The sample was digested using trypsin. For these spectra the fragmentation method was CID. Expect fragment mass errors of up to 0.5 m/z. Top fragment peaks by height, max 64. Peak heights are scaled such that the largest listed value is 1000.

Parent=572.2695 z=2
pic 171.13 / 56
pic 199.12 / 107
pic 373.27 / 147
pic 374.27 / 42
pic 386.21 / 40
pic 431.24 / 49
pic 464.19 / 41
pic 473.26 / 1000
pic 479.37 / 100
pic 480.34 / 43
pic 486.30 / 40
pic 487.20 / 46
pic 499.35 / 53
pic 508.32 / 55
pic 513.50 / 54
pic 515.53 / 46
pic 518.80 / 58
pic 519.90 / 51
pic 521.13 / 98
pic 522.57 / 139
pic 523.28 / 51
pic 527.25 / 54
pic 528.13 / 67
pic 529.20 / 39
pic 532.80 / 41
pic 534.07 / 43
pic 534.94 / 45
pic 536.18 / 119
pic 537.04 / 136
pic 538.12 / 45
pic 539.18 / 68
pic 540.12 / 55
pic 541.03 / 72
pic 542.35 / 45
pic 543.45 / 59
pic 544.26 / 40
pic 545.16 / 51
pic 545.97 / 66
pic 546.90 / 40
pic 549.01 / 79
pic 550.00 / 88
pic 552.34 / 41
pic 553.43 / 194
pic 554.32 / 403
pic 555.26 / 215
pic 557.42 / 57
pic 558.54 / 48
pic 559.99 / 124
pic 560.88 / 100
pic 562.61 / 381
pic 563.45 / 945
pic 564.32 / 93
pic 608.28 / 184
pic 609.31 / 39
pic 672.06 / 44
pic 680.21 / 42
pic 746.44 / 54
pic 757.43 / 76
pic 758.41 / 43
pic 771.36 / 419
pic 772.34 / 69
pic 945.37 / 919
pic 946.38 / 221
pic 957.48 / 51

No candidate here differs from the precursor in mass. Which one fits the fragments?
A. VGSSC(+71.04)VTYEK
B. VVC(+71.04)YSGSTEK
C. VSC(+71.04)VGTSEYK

Candidate B: VVC(+71.04)YSGSTEK.

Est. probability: 90%
Peak identities: a2 171.13, b2 199.12, b3 373.27, b3 13C 374.27, y7++ 386.21, y4 464.19, y8++ 473.26, a4 508.32, y5 521.13, y9++ 522.57, b4 536.18, prec-H2O++ 563.45, y6 608.28, y6 13C 609.31, b6 680.21, y7 771.36, y7 13C 772.34, y8 945.37, y8 13C 946.38